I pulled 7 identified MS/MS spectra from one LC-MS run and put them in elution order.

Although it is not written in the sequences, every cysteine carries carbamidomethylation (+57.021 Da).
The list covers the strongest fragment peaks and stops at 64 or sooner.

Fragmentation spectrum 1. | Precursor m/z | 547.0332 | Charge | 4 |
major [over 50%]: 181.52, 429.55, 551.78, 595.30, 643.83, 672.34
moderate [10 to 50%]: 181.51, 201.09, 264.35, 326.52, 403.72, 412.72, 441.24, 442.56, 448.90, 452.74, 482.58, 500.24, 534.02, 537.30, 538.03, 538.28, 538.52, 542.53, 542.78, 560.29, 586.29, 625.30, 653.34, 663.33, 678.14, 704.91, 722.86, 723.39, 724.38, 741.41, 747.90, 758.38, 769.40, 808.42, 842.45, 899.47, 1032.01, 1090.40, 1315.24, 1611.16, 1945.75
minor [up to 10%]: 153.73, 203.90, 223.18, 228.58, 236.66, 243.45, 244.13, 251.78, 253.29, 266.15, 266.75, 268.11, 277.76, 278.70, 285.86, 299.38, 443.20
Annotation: 412.72 (b8-H2O++), 429.55 (y13+++), 441.24 (b9-H2O++), 443.20 (b4-NH3), 537.30 (int. PPLATG), 542.53 (precursor-H2O++++), 542.78 (precursor-NH3++++), 551.78 (y11++), 586.29 (y12-H2O++), 595.30 (y12++), 643.83 (y13++), 653.34 (b6-NH3), 663.33 (y14-H2O++), 672.34 (y14++), 722.86 (y15++), 723.39 (b7-H2O), 724.38 (b7-NH3), 741.41 (b7), 758.38 (y16++), 769.40 (y7-NH3), 842.45 (b8), 899.47 (b9)
Peptide call: QPHPPLATGPSGTASPRPSSSR [90%]
Theoretical neutral mass: 2184.1036 Da
Intensity explained: 56%
Backbone bonds with an ion: 6 of 21
From protein: Uncharacterized protein (CHLRE_16g656200v5, A0A2K3CT72)
Neutral mass: 2184.104 Da

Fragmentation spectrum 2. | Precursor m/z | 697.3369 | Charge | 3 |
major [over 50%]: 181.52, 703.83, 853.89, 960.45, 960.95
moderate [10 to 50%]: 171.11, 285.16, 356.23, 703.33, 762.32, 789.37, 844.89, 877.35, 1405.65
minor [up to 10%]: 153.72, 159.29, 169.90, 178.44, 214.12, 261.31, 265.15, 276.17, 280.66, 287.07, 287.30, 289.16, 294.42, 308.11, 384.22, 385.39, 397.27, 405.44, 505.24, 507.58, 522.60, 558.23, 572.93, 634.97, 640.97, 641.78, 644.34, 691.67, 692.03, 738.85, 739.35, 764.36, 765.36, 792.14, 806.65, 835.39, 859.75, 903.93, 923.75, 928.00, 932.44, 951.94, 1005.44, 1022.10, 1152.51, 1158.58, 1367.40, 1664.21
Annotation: 171.11 (b2), 214.12 (int. VGG), 276.17 (int. FK), 285.16 (b4), 289.16 (y2), 356.23 (a5), 384.22 (b5), 644.34 (int. PGVFKD), 691.67 (precursor-NH3+++), 703.33 (y12++), 703.83 (y12++ 13C), 738.85 (y13++), 739.35 (y13++ 13C), 762.32 (y6), 789.37 (y14++), 844.89 (y15-H2O++), 853.89 (y15++), 877.35 (y7), 951.94 (y18-NH3++), 960.45 (y18++), 960.95 (y18++ 13C), 1005.44 (y8), 1152.51 (y9), 1405.65 (y12)
Peptide call: AVGGVETAPGVFKDPSCENR [99%]
Theoretical neutral mass: 2088.9899 Da
Intensity explained: 70%
Backbone bonds with an ion: 11 of 19
From protein: Cytochrome b561 domain-containing protein (CHLRE_12g546500v5, A0A2K3D6I2)
Neutral mass: 2088.989 Da

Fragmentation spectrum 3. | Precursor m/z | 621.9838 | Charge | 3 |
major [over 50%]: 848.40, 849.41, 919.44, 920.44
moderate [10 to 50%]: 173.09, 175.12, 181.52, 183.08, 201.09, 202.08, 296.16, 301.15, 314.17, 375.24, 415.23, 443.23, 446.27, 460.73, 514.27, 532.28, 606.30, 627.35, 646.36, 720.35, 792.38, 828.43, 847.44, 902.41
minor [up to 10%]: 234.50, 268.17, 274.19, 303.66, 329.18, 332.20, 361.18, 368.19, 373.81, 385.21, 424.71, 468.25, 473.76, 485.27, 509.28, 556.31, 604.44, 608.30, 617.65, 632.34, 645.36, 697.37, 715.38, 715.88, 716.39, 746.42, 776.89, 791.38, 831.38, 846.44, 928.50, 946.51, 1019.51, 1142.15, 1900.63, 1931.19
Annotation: 173.09 (a2), 175.12 (y1), 183.08 (b2-H2O), 201.09 (b2), 202.08 (int. SN), 274.19 (y2), 296.16 (b3-H2O), 301.15 (int. SNV), 303.66 (y5++), 314.17 (b3), 332.20 (int. ALF), 375.24 (y3), 424.71 (y8++), 443.23 (b4-H2O), 446.27 (y4), 514.27 (b5-H2O), 532.28 (b5), 606.30 (y5), 627.35 (b6-H2O), 645.36 (b6), 720.35 (y6), 791.38 (y7), 828.43 (b8-H2O), 831.38 (y8-NH3), 846.44 (b8), 848.40 (y8), 849.41 (y8 13C), 902.41 (y9-NH3), 919.44 (y9)
Peptide call: EALFALSNVAGANCATVR [99%]
Theoretical neutral mass: 1862.9309 Da
Intensity explained: 63%
Backbone bonds with an ion: 14 of 17
From protein: Importin subunit alpha (CHLRE_02g094350v5, A0A2K3E1G3)
Neutral mass: 1862.930 Da

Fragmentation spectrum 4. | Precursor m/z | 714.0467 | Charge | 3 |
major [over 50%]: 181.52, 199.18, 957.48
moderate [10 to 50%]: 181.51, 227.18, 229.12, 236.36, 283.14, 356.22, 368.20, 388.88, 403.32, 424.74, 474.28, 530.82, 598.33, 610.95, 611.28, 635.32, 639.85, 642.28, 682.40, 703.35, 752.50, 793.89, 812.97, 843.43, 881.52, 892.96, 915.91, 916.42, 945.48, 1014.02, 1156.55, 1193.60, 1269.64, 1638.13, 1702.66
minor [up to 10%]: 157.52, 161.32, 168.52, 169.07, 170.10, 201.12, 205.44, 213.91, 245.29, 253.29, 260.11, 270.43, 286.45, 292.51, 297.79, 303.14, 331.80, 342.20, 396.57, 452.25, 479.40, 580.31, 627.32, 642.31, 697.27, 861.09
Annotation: 199.18 (a2), 227.18 (b2), 342.20 (int. IEV), 356.22 (b3), 635.32 (y11++), 682.40 (y6), 793.89 (y14++), 843.43 (y15++), 892.96 (y16++), 957.48 (y17++), 1014.02 (y18++), 1156.55 (y10), 1269.64 (y11)
Peptide call: IIEVVSMVLGEQCPARPNK [90%]
Theoretical neutral mass: 2139.1180 Da
Intensity explained: 37%
Backbone bonds with an ion: 8 of 18
From protein: TRAF3-interacting protein 1 (CHLRE_11g467739v5, A8JBY2)
Neutral mass: 2139.118 Da

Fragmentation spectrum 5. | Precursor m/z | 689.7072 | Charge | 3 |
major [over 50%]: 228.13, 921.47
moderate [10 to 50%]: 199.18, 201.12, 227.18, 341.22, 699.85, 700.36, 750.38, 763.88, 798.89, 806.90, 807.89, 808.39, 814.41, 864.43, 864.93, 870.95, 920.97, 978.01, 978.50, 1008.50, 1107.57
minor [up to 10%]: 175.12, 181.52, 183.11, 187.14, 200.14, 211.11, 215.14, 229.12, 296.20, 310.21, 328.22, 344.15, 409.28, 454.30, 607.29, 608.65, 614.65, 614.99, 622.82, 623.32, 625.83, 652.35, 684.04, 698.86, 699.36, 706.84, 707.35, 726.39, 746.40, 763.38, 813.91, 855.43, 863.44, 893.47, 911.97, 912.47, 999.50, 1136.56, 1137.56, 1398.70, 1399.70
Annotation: 199.18 (a2), 227.18 (b2), 310.21 (b3-H2O), 328.22 (b3), 684.04 (precursor-NH3+++), 698.86 (y11++), 699.36 (y11++ 13C), 726.39 (y6), 763.38 (y12++), 813.91 (y13++), 911.97 (y15-H2O++), 920.97 (y15++), 999.50 (y8), 1136.56 (y9), 1137.56 (y9 13C)
Peptide call: ILTLTEFLHCLHTNQVK [99%]
Theoretical neutral mass: 2066.0983 Da
Intensity explained: 19%
Backbone bonds with an ion: 8 of 16
From protein: Outer dynein arm-docking complex protein DC3 (ODA14, Q7Y0H2)
Neutral mass: 2066.100 Da

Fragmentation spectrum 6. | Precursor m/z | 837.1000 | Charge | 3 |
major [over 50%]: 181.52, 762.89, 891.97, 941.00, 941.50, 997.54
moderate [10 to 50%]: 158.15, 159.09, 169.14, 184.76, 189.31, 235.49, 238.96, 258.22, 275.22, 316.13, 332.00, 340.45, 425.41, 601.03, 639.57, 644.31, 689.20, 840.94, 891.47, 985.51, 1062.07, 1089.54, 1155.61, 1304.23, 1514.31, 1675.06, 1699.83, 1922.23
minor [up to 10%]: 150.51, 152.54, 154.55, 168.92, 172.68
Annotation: 159.09 (imm. W), 762.89 (y14++), 840.94 (y15++), 891.47 (y16++), 941.00 (y17++), 941.50 (y17++ 13C), 985.51 (b8), 997.54 (y18++), 1062.07 (y19++), 1089.54 (y10)
Peptide call: EAWELVTRPPLQGSEGPCLTLR [90%]
Theoretical neutral mass: 2508.2795 Da
Intensity explained: 47%
Backbone bonds with an ion: 7 of 21
From protein: Uncharacterized protein (CHLRE_04g224250v5, A0A2K3DUG8)
Neutral mass: 2508.278 Da

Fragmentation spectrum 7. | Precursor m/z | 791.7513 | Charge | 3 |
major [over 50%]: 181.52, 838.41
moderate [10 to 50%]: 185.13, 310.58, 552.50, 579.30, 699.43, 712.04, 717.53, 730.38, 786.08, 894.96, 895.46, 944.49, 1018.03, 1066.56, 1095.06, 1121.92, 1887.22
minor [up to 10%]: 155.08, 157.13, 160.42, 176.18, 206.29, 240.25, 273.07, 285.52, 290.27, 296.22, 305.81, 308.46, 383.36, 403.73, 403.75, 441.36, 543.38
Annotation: 157.13 (a2), 185.13 (b2), 730.38 (y19+++), 786.08 (precursor-NH3+++), 838.41 (y14++), 894.96 (y15++), 895.46 (y15++ 13C), 944.49 (y16++), 1018.03 (y17++), 1066.56 (y18++), 1095.06 (y19++)
Peptide call: ALGPFVLPFRGDQYSFGINFK [90%]
Theoretical neutral mass: 2372.2317 Da
Intensity explained: 46%
Backbone bonds with an ion: 6 of 20
From protein: Flagellar radial spoke protein 1 (RSP1, Q27YU0)
Neutral mass: 2372.232 Da

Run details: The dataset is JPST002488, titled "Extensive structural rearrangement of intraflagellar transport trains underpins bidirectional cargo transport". The material is from Chlamydomonas reinhardtii. Deciliated cilia cross-linked in situ with 1 mM DSSO, acetone precipitated, reduced, alkylated, digested with trypsin/LysC, C18 desalted, fractionated by Superdex 30 size exclusion chromatography; Orbitrap Eclipse LC-MS with FAIMS at several compensation voltages. Sample conditions: strain: CC-4422 (dhc1b-3, mt+); genotype: dhc1b-3 temperature-sensitive dynein-2 heavy chain mutant; material: cilia; treatment: 34 °C for 10 hours, in situ DSSO cross-linking; medium: Tris-acetate-phosphate (TAP); extract: DSSO cross-linked peptides, size exclusion chromatography fraction; fraction: SEC C4. Digestion enzyme: trypsin. Acquisition instrument: Orbitrap Eclipse.